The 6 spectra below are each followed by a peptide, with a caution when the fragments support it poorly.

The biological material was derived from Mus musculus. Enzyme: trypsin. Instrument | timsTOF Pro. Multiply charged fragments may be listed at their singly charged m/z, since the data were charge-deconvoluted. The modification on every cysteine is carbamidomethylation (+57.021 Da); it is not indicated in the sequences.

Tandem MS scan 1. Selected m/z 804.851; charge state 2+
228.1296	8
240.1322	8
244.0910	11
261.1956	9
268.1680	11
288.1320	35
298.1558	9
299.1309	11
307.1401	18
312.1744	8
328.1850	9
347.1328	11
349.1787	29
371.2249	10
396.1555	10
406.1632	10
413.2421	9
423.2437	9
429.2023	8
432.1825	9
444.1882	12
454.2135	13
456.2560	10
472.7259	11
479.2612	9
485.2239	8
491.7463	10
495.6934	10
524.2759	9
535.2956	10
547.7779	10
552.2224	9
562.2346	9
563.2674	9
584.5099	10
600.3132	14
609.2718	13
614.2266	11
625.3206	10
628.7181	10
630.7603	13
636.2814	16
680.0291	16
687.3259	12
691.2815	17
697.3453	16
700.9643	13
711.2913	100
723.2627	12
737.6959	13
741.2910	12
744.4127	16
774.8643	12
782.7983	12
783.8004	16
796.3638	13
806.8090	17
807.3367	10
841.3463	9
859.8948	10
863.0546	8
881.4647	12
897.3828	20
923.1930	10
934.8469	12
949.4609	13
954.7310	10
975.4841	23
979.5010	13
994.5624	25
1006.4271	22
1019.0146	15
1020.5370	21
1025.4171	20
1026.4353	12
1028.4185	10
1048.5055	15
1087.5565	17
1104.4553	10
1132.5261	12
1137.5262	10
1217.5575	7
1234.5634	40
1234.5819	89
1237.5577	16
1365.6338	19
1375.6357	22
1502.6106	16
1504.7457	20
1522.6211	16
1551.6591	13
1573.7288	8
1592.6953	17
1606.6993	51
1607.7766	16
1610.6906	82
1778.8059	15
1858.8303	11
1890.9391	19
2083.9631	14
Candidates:
1. DAGMPIQGQPCFCK (confidence 0.90)
Ion assignments:
- b3+, 244.0910
- y2+, 307.1401
- y3+, 454.2135
- y10-NH3++, 609.2718
- y5+, 711.2913
- y9+, 1137.5262
- y10-NH3+, 1217.5575
- y10+, 1234.5634
- y11+, 1365.6338

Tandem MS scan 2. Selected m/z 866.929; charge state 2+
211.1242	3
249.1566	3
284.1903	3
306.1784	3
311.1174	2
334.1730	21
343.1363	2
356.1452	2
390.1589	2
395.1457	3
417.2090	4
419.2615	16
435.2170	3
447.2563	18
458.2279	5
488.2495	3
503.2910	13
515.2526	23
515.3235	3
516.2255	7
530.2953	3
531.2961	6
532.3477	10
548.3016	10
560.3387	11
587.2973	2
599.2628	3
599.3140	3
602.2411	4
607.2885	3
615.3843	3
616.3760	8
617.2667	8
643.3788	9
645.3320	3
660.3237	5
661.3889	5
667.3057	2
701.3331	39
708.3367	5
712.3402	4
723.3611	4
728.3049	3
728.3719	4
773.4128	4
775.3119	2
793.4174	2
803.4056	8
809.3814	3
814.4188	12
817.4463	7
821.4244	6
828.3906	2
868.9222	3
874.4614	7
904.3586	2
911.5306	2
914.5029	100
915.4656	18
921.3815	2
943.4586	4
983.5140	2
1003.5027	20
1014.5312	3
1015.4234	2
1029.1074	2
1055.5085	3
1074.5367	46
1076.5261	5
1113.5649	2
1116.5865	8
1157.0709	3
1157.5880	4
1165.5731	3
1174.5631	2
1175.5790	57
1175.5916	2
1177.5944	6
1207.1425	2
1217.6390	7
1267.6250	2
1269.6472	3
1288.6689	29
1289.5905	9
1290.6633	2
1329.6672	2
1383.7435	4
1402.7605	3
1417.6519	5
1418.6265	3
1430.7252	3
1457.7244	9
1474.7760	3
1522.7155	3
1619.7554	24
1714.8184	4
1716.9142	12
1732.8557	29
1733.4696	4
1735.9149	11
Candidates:
1. CVQQTIETIEENIR (confidence 0.90)
Ion assignments:
- b4+, 516.2255
- y4+, 531.2961
- b5-H2O+, 599.2628
- b5+, 617.2667
- y5+, 660.3237
- b6-H2O+, 712.3402
- y12-H2O++, 728.3719
- y6+, 773.4128
- y7+, 874.4614
- y8+, 1003.5027
- b9-H2O+, 1055.5085
- y9+, 1116.5865
- y10+, 1217.6390
- p+, 1732.8557

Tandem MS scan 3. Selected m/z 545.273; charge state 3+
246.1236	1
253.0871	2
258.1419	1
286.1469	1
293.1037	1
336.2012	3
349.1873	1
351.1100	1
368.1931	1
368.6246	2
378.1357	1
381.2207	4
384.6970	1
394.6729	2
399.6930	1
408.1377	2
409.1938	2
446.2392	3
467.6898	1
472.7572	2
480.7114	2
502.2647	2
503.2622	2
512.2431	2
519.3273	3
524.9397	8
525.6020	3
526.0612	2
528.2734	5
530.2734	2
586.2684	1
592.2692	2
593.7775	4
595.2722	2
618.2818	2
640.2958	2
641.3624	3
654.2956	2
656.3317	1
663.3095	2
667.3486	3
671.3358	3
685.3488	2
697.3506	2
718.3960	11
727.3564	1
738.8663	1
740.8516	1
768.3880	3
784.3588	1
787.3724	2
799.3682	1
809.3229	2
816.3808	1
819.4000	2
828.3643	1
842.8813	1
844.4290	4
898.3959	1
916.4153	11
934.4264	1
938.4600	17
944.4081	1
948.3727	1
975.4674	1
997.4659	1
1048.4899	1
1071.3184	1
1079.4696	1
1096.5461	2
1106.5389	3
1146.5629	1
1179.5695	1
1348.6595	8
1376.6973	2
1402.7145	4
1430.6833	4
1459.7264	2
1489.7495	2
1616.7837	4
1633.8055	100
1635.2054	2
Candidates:
1. ERLELCDNRVSSR (confidence 0.99)
Ion assignments:
- b2+, 286.1469
- y3+, 349.1873
- b3-H2O+, 381.2207
- b4+, 528.2734
- b9++, 593.7775
- y10++, 618.2818
- b5+, 641.3624
- y6+, 718.3960
- b6-NH3+, 784.3588
- y7-NH3+, 816.3808
- b7-H2O+, 898.3959
- b7+, 916.4153
- y9+, 1106.5389
- y11+, 1348.6595
- p+, 1633.8055

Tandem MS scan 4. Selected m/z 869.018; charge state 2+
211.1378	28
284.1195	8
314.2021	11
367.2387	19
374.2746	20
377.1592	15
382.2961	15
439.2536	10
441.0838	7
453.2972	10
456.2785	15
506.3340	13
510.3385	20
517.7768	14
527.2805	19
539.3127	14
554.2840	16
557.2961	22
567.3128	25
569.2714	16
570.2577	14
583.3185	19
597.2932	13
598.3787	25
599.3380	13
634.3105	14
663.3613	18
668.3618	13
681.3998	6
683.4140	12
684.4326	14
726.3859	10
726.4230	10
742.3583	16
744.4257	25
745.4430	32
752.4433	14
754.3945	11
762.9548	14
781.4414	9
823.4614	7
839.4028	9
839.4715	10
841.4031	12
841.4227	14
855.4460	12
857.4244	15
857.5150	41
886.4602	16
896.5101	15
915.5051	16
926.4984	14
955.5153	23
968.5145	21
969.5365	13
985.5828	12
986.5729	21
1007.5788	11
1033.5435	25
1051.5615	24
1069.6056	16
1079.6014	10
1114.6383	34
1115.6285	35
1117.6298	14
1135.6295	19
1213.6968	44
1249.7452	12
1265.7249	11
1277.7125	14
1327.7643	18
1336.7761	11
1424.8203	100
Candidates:
1. TLVPLVEQLFSHLLK (confidence 0.99)
Ion assignments:
- b3+, 314.2021
- b5-H2O+, 506.3340
- y4+, 510.3385
- y6-H2O+, 726.4230
- y6+, 744.4257
- b7+, 752.4433
- y7+, 857.5150
- y8+, 985.5828
- y9+, 1114.6383
- y10+, 1213.6968

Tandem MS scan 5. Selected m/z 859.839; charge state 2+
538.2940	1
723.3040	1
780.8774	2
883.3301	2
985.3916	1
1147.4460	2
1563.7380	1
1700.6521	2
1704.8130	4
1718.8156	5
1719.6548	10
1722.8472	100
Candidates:
1. EADQGAYTCEAM(ox)NSR (confidence 0.60)
Ion assignments:
- y6+, 723.3040
- y7+, 883.3301
- y9+, 1147.4460

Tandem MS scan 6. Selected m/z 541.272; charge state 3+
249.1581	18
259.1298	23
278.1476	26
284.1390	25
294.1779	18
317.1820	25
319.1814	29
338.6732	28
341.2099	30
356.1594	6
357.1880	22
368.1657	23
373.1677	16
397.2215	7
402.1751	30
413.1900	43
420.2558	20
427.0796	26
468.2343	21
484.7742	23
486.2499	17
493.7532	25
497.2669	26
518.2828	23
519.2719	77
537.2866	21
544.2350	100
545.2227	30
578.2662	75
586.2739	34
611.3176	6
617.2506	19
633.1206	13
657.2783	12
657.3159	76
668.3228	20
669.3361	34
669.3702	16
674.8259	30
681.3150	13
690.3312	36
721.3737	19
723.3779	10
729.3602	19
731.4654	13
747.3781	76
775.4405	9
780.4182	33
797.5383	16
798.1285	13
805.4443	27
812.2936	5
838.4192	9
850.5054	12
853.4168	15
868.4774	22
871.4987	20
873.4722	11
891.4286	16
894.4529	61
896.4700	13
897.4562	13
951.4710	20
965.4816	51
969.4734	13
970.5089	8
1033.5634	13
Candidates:
1. HGAFMLAFDLKDEK (confidence 0.90)
Ion assignments:
- y2-NH3+, 259.1298
- y3-H2O+, 373.1677
- b4+, 413.1900
- internal LKDE, 486.2499
- y4+, 519.2719
- b5+, 544.2350
- b6+, 657.3159
- b13-H2O++, 729.3602
- y6+, 747.3781
- y7+, 894.4529
- y8+, 965.4816